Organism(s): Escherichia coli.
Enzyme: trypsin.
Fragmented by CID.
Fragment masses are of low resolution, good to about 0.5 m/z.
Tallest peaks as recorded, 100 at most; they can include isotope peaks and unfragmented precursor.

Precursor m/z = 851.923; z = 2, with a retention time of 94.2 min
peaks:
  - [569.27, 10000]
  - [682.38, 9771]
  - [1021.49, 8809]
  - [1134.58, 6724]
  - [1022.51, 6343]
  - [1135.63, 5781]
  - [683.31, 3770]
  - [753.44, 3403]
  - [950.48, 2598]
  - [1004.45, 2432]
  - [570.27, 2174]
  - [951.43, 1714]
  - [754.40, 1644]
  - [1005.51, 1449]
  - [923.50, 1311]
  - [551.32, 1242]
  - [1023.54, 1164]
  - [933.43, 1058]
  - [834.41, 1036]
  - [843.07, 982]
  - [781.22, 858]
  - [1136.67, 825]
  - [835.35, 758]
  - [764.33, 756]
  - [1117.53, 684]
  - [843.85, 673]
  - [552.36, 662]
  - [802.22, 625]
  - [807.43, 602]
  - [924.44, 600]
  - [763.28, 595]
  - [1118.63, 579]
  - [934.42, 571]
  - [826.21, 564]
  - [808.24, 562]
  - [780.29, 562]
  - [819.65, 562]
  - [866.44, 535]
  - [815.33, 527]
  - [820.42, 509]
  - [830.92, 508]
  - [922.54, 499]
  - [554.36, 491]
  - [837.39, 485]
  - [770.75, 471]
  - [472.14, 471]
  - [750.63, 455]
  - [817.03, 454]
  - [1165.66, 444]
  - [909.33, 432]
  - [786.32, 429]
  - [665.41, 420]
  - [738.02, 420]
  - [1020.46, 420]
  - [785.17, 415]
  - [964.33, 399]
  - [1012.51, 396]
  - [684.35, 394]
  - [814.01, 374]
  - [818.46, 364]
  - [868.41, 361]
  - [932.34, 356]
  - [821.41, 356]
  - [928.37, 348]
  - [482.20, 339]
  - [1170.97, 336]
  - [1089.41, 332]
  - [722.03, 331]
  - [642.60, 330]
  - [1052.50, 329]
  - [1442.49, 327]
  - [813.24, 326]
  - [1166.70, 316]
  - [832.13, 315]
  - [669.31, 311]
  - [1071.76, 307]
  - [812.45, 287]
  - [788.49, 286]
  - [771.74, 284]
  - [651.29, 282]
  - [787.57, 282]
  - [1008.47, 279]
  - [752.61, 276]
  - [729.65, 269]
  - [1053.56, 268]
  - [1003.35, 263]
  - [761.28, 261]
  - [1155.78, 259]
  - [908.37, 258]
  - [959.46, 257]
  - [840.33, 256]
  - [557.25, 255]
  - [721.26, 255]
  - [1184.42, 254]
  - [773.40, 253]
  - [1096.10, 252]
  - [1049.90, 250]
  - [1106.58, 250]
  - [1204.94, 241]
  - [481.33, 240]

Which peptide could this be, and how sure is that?
NFFELEGIAIPHGTSA, probability 99%

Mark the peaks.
{"472.14": "y5", "551.32": "y6-H2O", "569.27": "y6", "570.27": "y6 isotope", "651.29": "b5", "682.38": "y7", "683.31": "y7 isotope", "753.44": "y8", "754.40": "y8 isotope", "763.28": "b6-NH3", "780.29": "b6", "837.39": "b7", "843.07": "prec-H2O^2", "866.44": "y9", "923.50": "y10", "924.44": "y10 isotope", "933.43": "b8-NH3", "934.42": "b8-NH3 isotope", "950.48": "b8", "951.43": "b8 isotope", "1004.45": "b9-NH3", "1005.51": "b9-NH3 isotope", "1021.49": "b9", "1022.51": "b9 isotope", "1052.50": "y11", "1053.56": "y11 isotope", "1117.53": "b10-NH3", "1118.63": "b10-NH3 isotope", "1134.58": "b10", "1135.63": "b10 isotope", "1165.66": "y12", "1166.70": "y12 isotope"}

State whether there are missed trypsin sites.
It has none.

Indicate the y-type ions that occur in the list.
y5, y6, y7, y8, y9, y10, y11 and y12.

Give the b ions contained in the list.
b5, b6, b7, b8, b9 and b10.

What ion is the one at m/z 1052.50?
At m/z 1052.50: y11, corresponding to the last 11 residues (EGIAIPHGTSA), charge 1+.